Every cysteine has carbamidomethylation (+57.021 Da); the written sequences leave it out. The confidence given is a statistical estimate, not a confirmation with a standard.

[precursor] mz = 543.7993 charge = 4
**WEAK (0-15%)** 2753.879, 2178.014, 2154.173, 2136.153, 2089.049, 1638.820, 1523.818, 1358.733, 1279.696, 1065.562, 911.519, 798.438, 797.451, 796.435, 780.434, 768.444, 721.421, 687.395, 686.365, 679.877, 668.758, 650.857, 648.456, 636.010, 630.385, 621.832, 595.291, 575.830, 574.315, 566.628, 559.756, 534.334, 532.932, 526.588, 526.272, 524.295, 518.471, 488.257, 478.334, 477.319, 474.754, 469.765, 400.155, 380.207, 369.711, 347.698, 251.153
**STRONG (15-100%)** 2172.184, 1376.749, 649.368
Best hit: HLLLGDFPK(hib)EIHFHVQR
Confidence in the match: probable, 90%
Alternative assignments: nothing close
Mods: hydroxyisobutyrylation on K9
Molecular formula: C102H154N28O25
Precursor mass error: +1.9 ppm
Matched intensity: 81%
Backbone bonds with an ion: 8 of 16
Protein match: Lysocardiolipin acyltransferase 1 (Lclat1, Q3UN02)
Location: 233-249
Organism: Mus musculus
Order taken from the database: H1-L2, E10-H12, F13-R17
Peaks accounted for:
y10	1376.75
p	2172.18
b6	649.37
b7	796.44
y9	1279.70
y11	1523.82
y8	1065.56
y10-H2O	1358.73
y12	1638.82
b5	534.33
y10-H2O^2	679.88
b4	477.32
y5	686.37
a7	768.44
b2	251.15

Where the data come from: Taxonomy: Mus musculus. Conditions of this sample: material: kidney. Digested with trypsin. Analysis was carried out on timsTOF Pro. Note that fragments of known charge are reported as if singly charged.